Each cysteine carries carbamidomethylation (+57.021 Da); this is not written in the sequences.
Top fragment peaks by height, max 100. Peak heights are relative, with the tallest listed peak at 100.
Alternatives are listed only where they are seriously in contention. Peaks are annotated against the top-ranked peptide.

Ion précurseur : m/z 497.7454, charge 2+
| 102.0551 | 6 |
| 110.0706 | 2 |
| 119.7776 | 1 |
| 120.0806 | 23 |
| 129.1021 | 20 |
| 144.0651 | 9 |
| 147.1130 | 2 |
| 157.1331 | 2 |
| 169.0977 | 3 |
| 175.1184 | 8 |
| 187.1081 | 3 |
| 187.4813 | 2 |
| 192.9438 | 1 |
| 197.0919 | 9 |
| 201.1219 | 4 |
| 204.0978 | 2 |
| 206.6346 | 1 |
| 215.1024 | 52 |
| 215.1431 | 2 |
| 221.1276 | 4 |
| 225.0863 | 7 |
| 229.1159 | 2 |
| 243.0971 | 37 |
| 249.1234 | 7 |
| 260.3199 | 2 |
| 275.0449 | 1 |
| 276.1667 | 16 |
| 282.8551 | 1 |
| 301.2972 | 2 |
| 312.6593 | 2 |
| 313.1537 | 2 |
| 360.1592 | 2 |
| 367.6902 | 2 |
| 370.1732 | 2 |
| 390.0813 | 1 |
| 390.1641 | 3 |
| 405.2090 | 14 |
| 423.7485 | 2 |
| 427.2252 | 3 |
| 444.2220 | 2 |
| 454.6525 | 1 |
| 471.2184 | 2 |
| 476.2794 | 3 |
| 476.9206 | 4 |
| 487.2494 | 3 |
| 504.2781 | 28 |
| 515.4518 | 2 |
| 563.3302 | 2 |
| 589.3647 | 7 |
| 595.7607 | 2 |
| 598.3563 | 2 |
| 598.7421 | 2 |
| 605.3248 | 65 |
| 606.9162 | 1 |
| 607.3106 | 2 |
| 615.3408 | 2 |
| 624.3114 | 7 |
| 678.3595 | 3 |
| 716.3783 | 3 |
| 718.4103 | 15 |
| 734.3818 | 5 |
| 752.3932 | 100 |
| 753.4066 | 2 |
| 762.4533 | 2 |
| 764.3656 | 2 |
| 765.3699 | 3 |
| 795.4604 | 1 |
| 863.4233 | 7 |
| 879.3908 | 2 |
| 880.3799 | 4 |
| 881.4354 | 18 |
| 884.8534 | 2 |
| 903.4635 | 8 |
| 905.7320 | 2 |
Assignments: 175.1184 is y1, 276.1667 is y2, 405.2090 is y3, 504.2781 is y4, 605.3248 is y5, 752.3932 is y6, 881.4354 is y7, 243.0971 is b2, 390.1641 is b3, 487.2494 is y4-NH3, 734.3818 is y6-H2O, 863.4233 is y7-H2O, 225.0863 is b2-H2O, 215.1024 is a2, 201.1219 is internal TV, 221.1276 is internal FT-CO, 229.1159 is internal VE, 249.1234 is internal FT, 102.0551 is E immonium, 120.0806 is F immonium
Top hit: (ac)-AEFTVETR (confidence 99%)
Modifications: acetylation on the N-terminus
Theoretical neutral mass: 993.4767 Da
Mass error: -0.5 ppm
Explained intensity: 71%
Bond coverage: 7 of 7
Protein match: Filamin-A (FLNA, P21333)
Protein's organism: Homo sapiens
Observed mass: 993.476 Da
Stretches of unproven order: none

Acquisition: Organism(s): Homo sapiens. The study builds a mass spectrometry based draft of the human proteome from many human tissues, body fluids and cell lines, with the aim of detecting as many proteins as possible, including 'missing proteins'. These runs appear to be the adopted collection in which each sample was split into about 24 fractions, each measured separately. The digesting enzyme was trypsin. Peptide fragmentation: HCD.